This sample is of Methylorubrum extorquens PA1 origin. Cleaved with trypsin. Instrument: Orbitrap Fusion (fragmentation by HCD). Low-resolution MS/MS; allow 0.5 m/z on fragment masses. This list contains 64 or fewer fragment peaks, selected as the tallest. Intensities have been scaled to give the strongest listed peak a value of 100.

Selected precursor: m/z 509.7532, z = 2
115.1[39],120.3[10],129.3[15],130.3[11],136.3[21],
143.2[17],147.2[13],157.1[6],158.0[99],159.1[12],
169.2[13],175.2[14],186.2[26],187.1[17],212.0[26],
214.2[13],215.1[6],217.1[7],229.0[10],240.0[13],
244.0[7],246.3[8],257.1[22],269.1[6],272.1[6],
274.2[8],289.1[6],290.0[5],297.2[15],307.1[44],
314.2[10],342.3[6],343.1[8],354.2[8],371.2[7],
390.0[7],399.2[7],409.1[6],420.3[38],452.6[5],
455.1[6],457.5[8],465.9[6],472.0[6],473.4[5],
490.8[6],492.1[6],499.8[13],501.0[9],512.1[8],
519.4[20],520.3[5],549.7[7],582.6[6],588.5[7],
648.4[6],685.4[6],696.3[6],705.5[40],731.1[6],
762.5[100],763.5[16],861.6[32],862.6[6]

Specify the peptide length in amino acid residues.
Length: 9 residues.

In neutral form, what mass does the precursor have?
Neutral mass = 2 × (m/z − 1.00728) = 1017.492 Da.

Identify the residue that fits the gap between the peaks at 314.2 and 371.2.
A gap of 57.0 fits glycine (G), residue mass 57.0.

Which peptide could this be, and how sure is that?
(carb)-NVGGEVLC(cam)K [0.85]

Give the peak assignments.
| m/z | ion |
|---|---|
| 147.2 | y1 |
| 158.0 | b1 |
| 229.0 | a2 |
| 240.0 | b2-NH3 |
| 257.1 | b2 |
| 289.1 | y2-H2O |
| 297.2 | b3-NH3 |
| 307.1 | y2 |
| 314.2 | b3 |
| 354.2 | b4-NH3 |
| 371.2 | b4 |
| 420.3 | y3 |
| 519.4 | y4 |
| 520.3 | y4 13C |
| 648.4 | y5 |
| 705.5 | y6 |
| 762.5 | y7 |
| 763.5 | y7 13C |
| 861.6 | y8 |
| 862.6 | y8 13C |

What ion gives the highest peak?
That peak, m/z 762.5, is y7: the last 7 residues (GGEVLCK), charge 1+.

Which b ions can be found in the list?
b1, b2, b3 and b4.

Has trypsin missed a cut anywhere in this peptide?
Missed sites: 0.